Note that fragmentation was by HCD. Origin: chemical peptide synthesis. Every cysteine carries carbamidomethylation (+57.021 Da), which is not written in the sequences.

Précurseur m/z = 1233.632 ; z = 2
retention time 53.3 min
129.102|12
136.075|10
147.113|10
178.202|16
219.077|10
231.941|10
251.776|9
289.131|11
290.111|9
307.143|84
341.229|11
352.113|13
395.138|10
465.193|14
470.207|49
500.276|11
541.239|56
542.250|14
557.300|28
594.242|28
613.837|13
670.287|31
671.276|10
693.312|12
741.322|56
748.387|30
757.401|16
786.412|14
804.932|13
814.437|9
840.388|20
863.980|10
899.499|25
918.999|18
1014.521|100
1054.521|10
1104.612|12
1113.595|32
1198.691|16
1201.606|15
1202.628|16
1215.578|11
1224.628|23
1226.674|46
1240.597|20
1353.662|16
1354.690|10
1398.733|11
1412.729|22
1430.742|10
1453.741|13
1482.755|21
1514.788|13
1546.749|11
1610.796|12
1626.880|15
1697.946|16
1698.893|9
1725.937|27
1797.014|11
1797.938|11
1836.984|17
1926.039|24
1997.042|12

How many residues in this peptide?
It contains 23 residues.

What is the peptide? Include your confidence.
ALREASSAIDVLGETLVAEAYCK [near certain, 99%]

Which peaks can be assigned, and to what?
129.102 is y1-H2O, 136.075 is imm. Y, 147.113 is y1, 289.131 is y2-H2O, 290.111 is y2-NH3, 307.143 is y2, 341.229 is b3, 395.138 is internal AYC, 470.207 is y3, 541.239 is y4, 557.300 is b11²⁺, 613.837 is b12²⁺, 670.287 is y5, 741.322 is y6, 748.387 is b15-H2O²⁺, 757.401 is b15²⁺, 786.412 is b8, 804.932 is b16-H2O²⁺, 840.388 is y7, 899.499 is b9, 1014.521 is b10, 1054.521 is y9, 1113.595 is b11, 1224.628 is precursor-H2O²⁺, 1226.674 is b12, 1240.597 is y11, 1353.662 is y12, 1412.729 is b14, 1626.880 is b16, 1697.946 is a17, 1725.937 is b17, 1926.039 is b19, 1997.042 is b20